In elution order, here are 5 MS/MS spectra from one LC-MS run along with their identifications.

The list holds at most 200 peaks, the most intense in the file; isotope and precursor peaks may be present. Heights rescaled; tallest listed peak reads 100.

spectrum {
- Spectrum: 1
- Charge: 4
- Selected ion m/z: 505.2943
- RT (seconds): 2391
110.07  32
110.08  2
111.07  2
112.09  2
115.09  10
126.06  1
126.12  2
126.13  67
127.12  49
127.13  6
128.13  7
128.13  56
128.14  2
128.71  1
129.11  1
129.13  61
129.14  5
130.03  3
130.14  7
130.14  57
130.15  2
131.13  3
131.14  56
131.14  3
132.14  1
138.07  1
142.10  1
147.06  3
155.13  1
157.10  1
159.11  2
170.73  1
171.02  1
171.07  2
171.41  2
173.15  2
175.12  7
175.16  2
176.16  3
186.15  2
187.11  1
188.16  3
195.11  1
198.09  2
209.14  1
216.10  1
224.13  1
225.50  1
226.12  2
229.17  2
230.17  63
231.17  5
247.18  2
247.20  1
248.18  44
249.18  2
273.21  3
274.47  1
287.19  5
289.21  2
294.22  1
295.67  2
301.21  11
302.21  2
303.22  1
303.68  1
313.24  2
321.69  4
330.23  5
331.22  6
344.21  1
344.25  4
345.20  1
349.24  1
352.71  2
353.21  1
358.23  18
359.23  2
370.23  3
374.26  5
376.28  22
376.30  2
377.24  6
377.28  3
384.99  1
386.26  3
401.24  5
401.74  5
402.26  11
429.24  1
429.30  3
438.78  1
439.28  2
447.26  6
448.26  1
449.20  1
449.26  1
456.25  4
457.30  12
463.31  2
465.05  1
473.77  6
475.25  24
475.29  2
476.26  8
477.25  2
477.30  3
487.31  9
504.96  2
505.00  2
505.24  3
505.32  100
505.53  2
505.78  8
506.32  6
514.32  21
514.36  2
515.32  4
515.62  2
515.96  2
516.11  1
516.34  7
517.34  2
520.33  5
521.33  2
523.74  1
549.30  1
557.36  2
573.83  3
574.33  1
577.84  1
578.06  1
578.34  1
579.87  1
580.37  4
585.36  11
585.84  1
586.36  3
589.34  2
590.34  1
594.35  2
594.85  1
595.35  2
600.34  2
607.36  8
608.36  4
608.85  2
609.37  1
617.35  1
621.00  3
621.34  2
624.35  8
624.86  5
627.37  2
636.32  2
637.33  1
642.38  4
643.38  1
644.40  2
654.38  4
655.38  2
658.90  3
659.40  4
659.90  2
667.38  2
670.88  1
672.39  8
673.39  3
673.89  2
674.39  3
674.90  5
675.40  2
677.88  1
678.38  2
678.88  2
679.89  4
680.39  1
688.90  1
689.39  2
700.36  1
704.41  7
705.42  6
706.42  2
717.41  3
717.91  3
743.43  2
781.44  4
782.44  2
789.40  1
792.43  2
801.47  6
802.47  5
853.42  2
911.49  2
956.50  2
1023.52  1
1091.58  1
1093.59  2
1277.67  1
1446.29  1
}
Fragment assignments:
376.28	y1
463.31	y2
520.33	y3
607.36	y4
704.41	y5
352.71	y5++
801.47	y6
401.24	y6++
579.87	y7++
658.90	y9++
301.21	b1
475.25	b2
700.36	b4
295.67	y4-NH3++
273.21	a1
447.26	a2
230.17	tag ion
126.12	reporter ion
126.13	reporter ion
127.12	reporter ion
127.13	reporter ion
128.13	reporter ion
128.13	reporter ion
128.14	reporter ion
129.13	reporter ion
129.14	reporter ion
130.14	reporter ion
130.14	reporter ion
130.15	reporter ion
131.13	reporter ion
131.14	reporter ion
131.14	reporter ion
132.14	reporter ion 13C
231.17	tag ion 13C
302.21	b1 13C
353.21	y5++ 13C
377.28	y1 13C
401.74	y6++ 13C
448.26	a2 13C
476.26	b2 13C
521.33	y3 13C
580.37	y7++ 13C
608.36	y4 13C
659.40	y9++ 13C
659.90	y9++ 13C2
705.42	y5 13C
706.42	y5 13C2
802.47	y6 13C
Sequence: [+229.1629]-AC[+71.0371]PQSAK[+229.1629]PPSGSK[+229.1629] picked at isotope +2
P(correct): 0.90
Protein match: Bromo adjacent homology domain-containing 1 protein (BAHD1, Q8TBE0) | Measured neutral mass: 2017.148 Da (M+2 peak)

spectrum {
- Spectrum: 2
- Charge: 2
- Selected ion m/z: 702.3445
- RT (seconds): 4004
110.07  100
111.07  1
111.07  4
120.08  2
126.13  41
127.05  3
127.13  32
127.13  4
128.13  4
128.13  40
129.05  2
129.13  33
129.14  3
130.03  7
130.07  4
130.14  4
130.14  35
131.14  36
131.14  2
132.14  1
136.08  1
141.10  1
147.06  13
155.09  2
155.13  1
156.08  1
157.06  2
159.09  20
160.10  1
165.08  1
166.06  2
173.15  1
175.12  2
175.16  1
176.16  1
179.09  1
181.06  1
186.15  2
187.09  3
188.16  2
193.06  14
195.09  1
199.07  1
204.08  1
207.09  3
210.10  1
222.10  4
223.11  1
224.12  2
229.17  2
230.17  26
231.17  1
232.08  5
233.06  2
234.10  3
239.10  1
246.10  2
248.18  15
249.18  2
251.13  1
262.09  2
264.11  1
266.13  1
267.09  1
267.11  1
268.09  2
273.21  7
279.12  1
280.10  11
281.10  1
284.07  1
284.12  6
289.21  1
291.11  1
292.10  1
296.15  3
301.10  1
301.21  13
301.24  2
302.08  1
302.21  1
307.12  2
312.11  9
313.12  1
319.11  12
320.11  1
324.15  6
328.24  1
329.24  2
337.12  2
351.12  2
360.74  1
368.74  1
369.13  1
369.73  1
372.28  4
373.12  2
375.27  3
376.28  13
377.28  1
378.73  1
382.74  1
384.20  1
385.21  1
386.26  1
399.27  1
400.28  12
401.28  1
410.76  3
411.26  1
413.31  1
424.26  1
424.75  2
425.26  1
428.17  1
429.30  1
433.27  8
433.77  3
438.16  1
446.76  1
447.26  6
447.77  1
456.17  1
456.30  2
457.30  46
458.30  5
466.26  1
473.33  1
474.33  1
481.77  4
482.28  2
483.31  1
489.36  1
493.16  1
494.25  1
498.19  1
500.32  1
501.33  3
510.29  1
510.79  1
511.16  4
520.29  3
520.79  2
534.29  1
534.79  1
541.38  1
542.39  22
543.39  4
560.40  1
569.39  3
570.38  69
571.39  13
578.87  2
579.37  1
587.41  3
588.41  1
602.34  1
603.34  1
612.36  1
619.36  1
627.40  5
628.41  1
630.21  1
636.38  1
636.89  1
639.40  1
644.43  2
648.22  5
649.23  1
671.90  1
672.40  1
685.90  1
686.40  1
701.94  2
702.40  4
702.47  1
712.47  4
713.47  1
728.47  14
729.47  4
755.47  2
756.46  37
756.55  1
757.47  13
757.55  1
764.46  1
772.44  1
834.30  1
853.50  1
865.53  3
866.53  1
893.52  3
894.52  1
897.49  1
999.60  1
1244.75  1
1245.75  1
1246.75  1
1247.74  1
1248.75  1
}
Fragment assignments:
193.06	y1
280.10	y2
337.12	y3
511.16	y4
648.22	y5
834.30	y6
301.21	b1
400.28	b2
457.30	b3
570.38	b4
756.46	b5
893.52	b6
447.26	b6++
534.29	b7++
262.09	y2-H2O
319.11	y3-H2O
493.16	y4-H2O
630.21	y5-H2O
273.21	a1
372.28	a2
429.30	a3
542.39	a4
728.47	a5
865.53	a6
204.08	int(C[+71.0371]G-CO)
232.08	int(C[+71.0371]G)
284.12	int(HC[+71.0371]-CO)
296.15	int(WH-CO)
312.11	int(HC[+71.0371])
324.15	int(WH)
369.13	int(HC[+71.0371]G)
456.17	int(HC[+71.0371]GS)
494.25	int(GIWH)
498.19	int(WHC[+71.0371])
110.07	immonium H
159.09	immonium W
230.17	tag ion
126.13	reporter ion
127.13	reporter ion
127.13	reporter ion
128.13	reporter ion
128.13	reporter ion
129.13	reporter ion
129.14	reporter ion
130.14	reporter ion
130.14	reporter ion
131.14	reporter ion
131.14	reporter ion
111.07	immonium H 13C
132.14	reporter ion 13C
160.10	immonium W 13C
231.17	tag ion 13C
281.10	y2 13C
302.21	b1 13C
313.12	int(HC[+71.0371]) 13C
320.11	y3-H2O 13C
401.28	b2 13C
447.77	b6++ 13C
458.30	b3 13C
534.79	b7++ 13C
543.39	a4 13C
571.39	b4 13C
649.23	y5 13C
729.47	a5 13C
757.47	b5 13C
866.53	a6 13C
894.52	b6 13C
Sequence: [+229.1629]-AVGIWHC[+71.0371]GSC[+71.0371]
P(correct): 0.90
Protein match: Large ribosomal subunit protein eL43 (RPL37A, P61513) | Measured neutral mass: 1402.674 Da

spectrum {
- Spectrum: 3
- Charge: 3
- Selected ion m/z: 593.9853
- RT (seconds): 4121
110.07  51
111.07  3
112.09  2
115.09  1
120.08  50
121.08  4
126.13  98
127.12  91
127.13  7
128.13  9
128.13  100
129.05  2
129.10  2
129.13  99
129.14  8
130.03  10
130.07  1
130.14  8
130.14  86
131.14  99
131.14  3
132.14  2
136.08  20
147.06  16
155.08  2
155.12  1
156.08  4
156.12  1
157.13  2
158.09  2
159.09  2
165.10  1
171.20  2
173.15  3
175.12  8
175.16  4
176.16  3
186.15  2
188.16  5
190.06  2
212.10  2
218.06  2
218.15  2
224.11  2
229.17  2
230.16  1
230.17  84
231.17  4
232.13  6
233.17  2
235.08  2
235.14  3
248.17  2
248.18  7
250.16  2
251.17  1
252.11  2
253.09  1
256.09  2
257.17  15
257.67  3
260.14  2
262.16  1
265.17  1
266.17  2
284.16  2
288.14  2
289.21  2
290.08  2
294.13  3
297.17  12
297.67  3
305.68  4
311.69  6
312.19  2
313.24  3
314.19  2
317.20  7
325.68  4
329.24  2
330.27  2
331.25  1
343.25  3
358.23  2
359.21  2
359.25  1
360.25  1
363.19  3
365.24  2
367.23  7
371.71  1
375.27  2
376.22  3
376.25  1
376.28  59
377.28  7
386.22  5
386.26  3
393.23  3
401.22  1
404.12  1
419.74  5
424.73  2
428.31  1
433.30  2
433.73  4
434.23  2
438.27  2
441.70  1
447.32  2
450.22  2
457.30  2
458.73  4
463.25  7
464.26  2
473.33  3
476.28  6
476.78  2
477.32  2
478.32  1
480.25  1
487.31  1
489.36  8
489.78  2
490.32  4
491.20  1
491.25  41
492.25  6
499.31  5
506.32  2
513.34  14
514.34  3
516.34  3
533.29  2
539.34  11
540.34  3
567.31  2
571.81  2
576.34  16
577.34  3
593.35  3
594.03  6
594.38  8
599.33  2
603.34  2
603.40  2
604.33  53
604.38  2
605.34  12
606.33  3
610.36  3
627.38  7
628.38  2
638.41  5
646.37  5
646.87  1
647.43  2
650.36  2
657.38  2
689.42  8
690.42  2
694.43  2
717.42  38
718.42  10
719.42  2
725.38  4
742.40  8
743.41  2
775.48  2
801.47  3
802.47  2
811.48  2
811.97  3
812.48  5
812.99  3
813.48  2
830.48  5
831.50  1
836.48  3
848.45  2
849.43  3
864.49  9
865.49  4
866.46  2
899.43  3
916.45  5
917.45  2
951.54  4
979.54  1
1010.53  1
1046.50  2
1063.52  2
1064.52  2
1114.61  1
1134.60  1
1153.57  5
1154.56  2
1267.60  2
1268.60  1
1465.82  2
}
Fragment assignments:
376.28	y1
513.34	y2
257.17	y2++
627.38	y3
314.19	y3++
742.40	y4
371.71	y4++
916.45	y5
458.73	y5++
1063.52	y6
317.20	b1
491.25	b2
604.33	b3
717.42	b4
864.49	b5
1153.57	b7
1267.60	b8
359.25	y1-NH3
610.36	y3-NH3
305.68	y3-NH3++
725.38	y4-NH3
363.19	y4-NH3++
899.43	y5-NH3
450.22	y5-NH3++
289.21	a1
463.25	a2
576.34	a3
689.42	a4
836.48	a5
224.11	int(NH-CO)
252.11	int(NH)
260.14	int(C[+71.0371]L-CO)
288.14	int(C[+71.0371]L)
290.08	int(C[+71.0371]D)
401.22	int(C[+71.0371]LL)
404.12	int(C[+71.0371]DN)
110.07	immonium H
120.08	immonium F
230.17	tag ion
126.13	reporter ion
127.12	reporter ion
127.13	reporter ion
128.13	reporter ion
128.13	reporter ion
129.13	reporter ion
129.14	reporter ion
130.14	reporter ion
130.14	reporter ion
131.14	reporter ion
131.14	reporter ion
111.07	immonium H 13C
121.08	immonium F 13C
132.14	reporter ion 13C
231.17	tag ion 13C
257.67	y2++ 13C
377.28	y1 13C
464.26	a2 13C
492.25	b2 13C
514.34	y2 13C
577.34	a3 13C
605.34	b3 13C
606.33	b3 13C2
628.38	y3 13C
690.42	a4 13C
718.42	b4 13C
719.42	b4 13C2
743.41	y4 13C
865.49	b5 13C
917.45	y5 13C
1064.52	y6 13C
1154.56	b7 13C
1268.60	b8 13C
Sequence: [+229.1629]-SC[+71.0371]LLFC[+71.0371]DNHK[+229.1629]
P(correct): 0.90
Protein match: Enhancer of mRNA-decapping protein 4 (EDC4, Q6P2E9) | Measured neutral mass: 1778.934 Da

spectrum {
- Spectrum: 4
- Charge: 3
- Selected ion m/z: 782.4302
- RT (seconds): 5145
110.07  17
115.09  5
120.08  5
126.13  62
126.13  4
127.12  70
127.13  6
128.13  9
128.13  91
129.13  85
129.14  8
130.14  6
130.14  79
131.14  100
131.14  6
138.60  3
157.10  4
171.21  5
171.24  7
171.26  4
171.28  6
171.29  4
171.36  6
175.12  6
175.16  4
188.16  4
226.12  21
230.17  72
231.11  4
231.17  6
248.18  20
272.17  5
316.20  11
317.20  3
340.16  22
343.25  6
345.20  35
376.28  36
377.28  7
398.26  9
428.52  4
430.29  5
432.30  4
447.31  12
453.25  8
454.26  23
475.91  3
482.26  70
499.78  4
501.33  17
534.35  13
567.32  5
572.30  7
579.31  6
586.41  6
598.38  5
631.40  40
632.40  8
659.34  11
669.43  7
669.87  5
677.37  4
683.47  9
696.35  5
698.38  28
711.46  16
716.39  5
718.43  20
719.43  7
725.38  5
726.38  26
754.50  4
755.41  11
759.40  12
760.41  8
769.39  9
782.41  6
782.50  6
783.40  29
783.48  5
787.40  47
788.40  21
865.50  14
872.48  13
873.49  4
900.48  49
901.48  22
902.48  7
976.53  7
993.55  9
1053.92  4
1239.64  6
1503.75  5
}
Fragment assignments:
376.28	y1
447.31	y2
534.35	y3
631.40	y4
316.20	y4++
718.43	y5
865.50	y6
993.55	y7
398.26	b2
572.30	b3
659.34	b4
787.40	b5
900.48	b6
1239.64	b9
430.29	y2-NH3
976.53	y7-NH3
769.39	b5-H2O
759.40	a5
872.48	a6
340.16	int(PQN)
453.25	int(LPQN)
120.08	immonium F
230.17	tag ion
126.13	reporter ion
126.13	reporter ion
127.12	reporter ion
127.13	reporter ion
128.13	reporter ion
128.13	reporter ion
129.13	reporter ion
129.14	reporter ion
130.14	reporter ion
130.14	reporter ion
131.14	reporter ion
131.14	reporter ion
231.17	tag ion 13C
377.28	y1 13C
632.40	y4 13C
719.43	y5 13C
760.41	a5 13C
788.40	b5 13C
873.49	a6 13C
901.48	b6 13C
902.48	b6 13C2
Sequence: [+229.1629]-PAC[+71.0371]SQLPQNIQFSPSAK[+229.1629]
P(correct): 0.90
Protein match: NEDD8-activating enzyme E1 catalytic subunit (UBA3, Q8TBC4) | Measured neutral mass: 2344.269 Da

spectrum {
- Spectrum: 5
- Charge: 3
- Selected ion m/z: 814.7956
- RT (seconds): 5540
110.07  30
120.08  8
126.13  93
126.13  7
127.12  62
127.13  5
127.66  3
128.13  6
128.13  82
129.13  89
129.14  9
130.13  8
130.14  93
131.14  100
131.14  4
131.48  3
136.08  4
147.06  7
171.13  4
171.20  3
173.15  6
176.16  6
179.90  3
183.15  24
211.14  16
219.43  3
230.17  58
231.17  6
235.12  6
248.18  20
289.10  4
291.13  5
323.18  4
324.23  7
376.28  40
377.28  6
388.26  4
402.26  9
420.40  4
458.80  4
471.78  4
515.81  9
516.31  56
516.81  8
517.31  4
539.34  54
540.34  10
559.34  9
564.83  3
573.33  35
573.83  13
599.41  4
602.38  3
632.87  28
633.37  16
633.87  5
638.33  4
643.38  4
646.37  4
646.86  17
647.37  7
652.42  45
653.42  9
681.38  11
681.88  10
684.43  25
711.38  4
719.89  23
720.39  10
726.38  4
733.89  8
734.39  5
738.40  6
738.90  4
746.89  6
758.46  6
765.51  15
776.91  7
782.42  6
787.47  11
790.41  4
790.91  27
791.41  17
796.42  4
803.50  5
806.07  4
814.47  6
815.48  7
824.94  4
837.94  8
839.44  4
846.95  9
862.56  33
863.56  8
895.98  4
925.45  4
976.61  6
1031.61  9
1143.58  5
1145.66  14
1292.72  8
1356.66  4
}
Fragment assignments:
376.28	y1
539.34	y2
652.42	y3
765.51	y4
862.56	y5
976.61	y6
803.50	b3
402.26	b3++
458.80	b4++
1031.61	b5
516.31	b5++
1145.66	b6
573.33	b6++
1292.72	b7
646.86	b7++
733.89	b8++
790.91	b9++
839.44	b10++
895.98	b11++
564.83	b6-NH3++
183.15	int(PI-CO)
211.14	int(PI)
289.10	int(C[+71.0371]N)
324.23	int(PII)
120.08	immonium F
136.08	immonium Y
230.17	tag ion
126.13	reporter ion
126.13	reporter ion
127.12	reporter ion
127.13	reporter ion
128.13	reporter ion
128.13	reporter ion
129.13	reporter ion
129.14	reporter ion
130.13	reporter ion
130.14	reporter ion
131.14	reporter ion
131.14	reporter ion
231.17	tag ion 13C
377.28	y1 13C
516.81	b5++ 13C
517.31	b5++ 13C2
540.34	y2 13C
573.83	b6++ 13C
647.37	b7++ 13C
653.42	y3 13C
734.39	b8++ 13C
791.41	b9++ 13C
863.56	y5 13C
Sequence: [+229.1629]-SK[+229.1629]ELDNFC[+71.0371]NPIIYK[+229.1629]
P(correct): 0.90
Protein match: Heat shock 70 kDa protein 4L (HSPA4L, O95757) | Measured neutral mass: 2441.365 Da

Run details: Species of origin: Homo sapiens. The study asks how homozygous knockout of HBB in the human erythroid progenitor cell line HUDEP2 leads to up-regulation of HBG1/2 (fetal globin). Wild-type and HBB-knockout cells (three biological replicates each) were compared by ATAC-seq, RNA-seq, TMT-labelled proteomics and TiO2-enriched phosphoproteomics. Conditions of this sample: strain: HUDEP2; material: cells; mixed conditions: wild type and HBB knockout. Proteolysis was carried out with trypsin. The mass spectrometer used was LTQ Orbitrap, with HCD as the fragmentation method.